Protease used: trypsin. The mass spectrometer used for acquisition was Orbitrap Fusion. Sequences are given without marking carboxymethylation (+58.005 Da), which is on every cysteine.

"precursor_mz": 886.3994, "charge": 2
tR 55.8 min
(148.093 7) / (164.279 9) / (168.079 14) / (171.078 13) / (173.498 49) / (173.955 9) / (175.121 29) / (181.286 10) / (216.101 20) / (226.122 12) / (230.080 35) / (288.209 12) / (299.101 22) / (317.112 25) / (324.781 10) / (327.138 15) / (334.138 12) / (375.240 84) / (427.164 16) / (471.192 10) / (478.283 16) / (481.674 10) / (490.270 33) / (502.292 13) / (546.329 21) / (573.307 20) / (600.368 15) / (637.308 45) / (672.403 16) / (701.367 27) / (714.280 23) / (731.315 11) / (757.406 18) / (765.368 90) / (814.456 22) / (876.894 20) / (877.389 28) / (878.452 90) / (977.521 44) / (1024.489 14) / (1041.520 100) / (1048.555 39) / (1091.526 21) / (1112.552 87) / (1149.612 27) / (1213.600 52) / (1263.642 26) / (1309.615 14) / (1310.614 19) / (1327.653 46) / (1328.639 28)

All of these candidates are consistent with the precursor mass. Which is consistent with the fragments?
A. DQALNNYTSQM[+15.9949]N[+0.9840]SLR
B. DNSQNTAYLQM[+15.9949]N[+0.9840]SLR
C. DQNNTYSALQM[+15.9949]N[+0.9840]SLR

B, sequence DNSQNTAYLQM[+15.9949]N[+0.9840]SLR. b and y ions that find a matching peak: 5 for A, 12 for B and 6 for C.

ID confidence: almost certain, 99%
Assigned peaks: 175.121 is y1 | 216.101 is SQ internal | 230.080 is b2 | 288.209 is y2 | 299.101 is b3-H2O | 317.112 is b3 | 375.240 is y3 | 427.164 is b4-H2O | 490.270 is y4 | 573.307 is y5-CH4SO | 637.308 is y5 | 701.367 is y6-CH4SO | 714.280 is b7-NH3 | 731.315 is b7 | 765.368 is y6 | 814.456 is y7-CH4SO | 878.452 is y7 | 977.521 is y8-CH4SO | 1024.489 is y8-NH3 | 1041.520 is y8 | 1048.555 is y9-CH4SO | 1112.552 is y9 | 1149.612 is y10-CH4SO | 1213.600 is y10 | 1263.642 is y11-CH4SO | 1309.615 is y11-H2O | 1310.614 is y11-NH3 | 1327.653 is y11